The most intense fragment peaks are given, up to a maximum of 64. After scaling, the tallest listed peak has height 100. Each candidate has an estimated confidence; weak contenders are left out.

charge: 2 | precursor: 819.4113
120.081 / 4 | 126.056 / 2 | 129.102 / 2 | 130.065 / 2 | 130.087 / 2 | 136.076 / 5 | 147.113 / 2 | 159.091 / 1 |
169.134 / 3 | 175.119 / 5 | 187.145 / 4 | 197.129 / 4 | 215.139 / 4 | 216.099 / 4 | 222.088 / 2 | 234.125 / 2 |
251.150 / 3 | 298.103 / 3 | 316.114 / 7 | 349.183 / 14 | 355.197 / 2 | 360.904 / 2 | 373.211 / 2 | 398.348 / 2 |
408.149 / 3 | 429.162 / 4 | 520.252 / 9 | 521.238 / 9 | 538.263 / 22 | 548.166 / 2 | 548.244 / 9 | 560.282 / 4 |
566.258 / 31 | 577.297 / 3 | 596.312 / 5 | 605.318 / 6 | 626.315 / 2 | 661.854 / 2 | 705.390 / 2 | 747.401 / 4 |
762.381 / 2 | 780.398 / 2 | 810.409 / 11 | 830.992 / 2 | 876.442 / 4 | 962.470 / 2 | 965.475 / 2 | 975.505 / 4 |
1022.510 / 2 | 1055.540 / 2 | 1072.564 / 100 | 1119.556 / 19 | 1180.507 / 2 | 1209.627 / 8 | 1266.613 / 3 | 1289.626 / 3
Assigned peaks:
int(PV-CO): 169.134
y1: 175.119
int(PV): 197.129
int(LH): 251.150
b3-H2O: 298.103
b3: 316.114
y3: 349.183
a5: 538.263
b5-H2O: 548.244
b5: 566.258
y5: 577.297
y11-H2O(2+): 596.312
y11(2+): 605.318
y12(2+): 661.854
y7: 747.401
b7: 762.381
precursor-H2O(2+): 810.409
y8: 876.442
b9: 962.470
y9: 975.505
y10-NH3: 1055.540
y10: 1072.564
y11: 1209.627
b12: 1289.626
Leading candidate: EGELHPVEAVIDSSR
Reliability: very strong
Monoisotopic mass: 1636.8057 Da; Mass error: +1.5 ppm

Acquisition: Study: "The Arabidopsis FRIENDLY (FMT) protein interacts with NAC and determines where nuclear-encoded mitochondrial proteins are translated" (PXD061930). The analysed material came from Arabidopsis thaliana. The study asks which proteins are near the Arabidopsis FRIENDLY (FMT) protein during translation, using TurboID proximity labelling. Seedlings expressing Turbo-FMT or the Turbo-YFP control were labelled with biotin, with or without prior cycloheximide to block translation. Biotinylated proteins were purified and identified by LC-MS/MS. Experimental condition: material: seedlings; time: 8 days growth, 6 h biotin labelling; medium: liquid medium; extract: streptavidin-purified biotinylated proteins, on-bead trypsin digest. Enzymatic digestion was performed using trypsin. Mass spectrometer used: Q Exactive Plus.